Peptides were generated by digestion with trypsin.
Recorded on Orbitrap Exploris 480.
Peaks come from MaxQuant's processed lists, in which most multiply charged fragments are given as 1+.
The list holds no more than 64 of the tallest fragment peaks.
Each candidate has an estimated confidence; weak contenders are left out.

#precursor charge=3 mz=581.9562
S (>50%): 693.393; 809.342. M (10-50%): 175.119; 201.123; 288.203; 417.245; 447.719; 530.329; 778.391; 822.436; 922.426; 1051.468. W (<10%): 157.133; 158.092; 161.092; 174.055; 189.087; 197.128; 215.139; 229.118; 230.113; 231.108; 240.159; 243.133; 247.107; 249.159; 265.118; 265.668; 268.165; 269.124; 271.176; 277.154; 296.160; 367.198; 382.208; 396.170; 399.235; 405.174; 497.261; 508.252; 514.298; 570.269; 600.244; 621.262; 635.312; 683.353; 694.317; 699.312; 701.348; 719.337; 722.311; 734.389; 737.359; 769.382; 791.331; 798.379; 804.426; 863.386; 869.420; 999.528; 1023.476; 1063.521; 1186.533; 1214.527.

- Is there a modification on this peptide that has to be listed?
  Yes, the following: deamidation on Q6.

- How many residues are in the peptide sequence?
  The peptide has 14 residues.

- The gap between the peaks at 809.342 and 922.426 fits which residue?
  A difference of 113.084 is observed; it matches leucine or isoleucine (L/I), residue mass 113.084.

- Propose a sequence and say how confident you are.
  STYRGQ[Deamidated]DIEYIEIR (98%)

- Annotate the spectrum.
  158.092 y(1)-NH3
161.092 a(2)
175.119 y(1)
189.087 b(2)
201.123 int(DI-CO)
215.139 int(IE-CO)
229.118 int(DI)
243.133 int(IE)
247.107 int(TY-H2O)
249.159 int(YI-CO)
265.118 int(TY)
265.668 y(4)++
271.176 y(2)-NH3
277.154 int(YI)
288.203 y(2)
396.170 b(7)-H2O++
399.235 y(3)-H2O
405.174 b(7)++
417.245 y(3)
508.252 b(4)
530.329 y(4)
693.393 y(5)
694.317 b(6)
769.382 y(12)-H2O++
778.391 y(12)++
791.331 b(7)-H2O
804.426 y(6)-H2O
809.342 b(7)
822.436 y(6)
922.426 b(8)
1023.476 a(9)
1051.468 b(9)
1186.533 a(10)
1214.527 b(10)

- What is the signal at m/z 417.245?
  Peak at m/z 417.245, assigned y(3): the last 3 residues (EIR), charge 1+.

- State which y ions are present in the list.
  y1, y2, y3, y4, y5, y6 and y12.

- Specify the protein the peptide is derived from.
  DNA repair protein RAD50 (RAD50, Q92878), residues 1153 to 1166.

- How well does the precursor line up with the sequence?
  Expected m/z 581.9565; deviation -0.4 ppm.